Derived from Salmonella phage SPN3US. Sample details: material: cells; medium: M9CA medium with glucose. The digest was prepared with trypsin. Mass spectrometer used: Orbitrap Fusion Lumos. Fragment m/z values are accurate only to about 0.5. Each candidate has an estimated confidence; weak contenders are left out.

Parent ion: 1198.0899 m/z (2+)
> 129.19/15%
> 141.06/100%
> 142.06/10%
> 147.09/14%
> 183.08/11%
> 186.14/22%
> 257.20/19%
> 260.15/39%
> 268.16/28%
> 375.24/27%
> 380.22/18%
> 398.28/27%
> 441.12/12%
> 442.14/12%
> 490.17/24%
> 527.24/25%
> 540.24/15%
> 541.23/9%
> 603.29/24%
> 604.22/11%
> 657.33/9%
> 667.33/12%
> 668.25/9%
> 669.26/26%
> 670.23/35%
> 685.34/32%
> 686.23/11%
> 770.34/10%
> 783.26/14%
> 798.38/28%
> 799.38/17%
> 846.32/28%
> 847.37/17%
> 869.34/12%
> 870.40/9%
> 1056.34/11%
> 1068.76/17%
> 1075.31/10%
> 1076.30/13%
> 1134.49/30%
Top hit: K(+57.02)VLESAIANAEHNDGADIDDLK, 65% or (+57.02)-KVLESAIANAEHNDGADIDDLK, 10% or anything else, 25%
Matched peaks (best match): y1 (147.09); y2 (260.15); y3 (375.24); y4 (490.17); y5 (603.29); y8 (846.32); y10 (1075.31); b3 (398.28); b4 (527.24); b6 (685.34); b7 (798.38); b8 (869.34); b2-NH3 (268.16); b3-H2O (380.22); b6-H2O (667.33); a2 (257.20); a6 (657.33); a7 (770.34); y5 isotope (604.22); b6 isotope (686.23); b7 isotope (799.38); y8 isotope (847.37)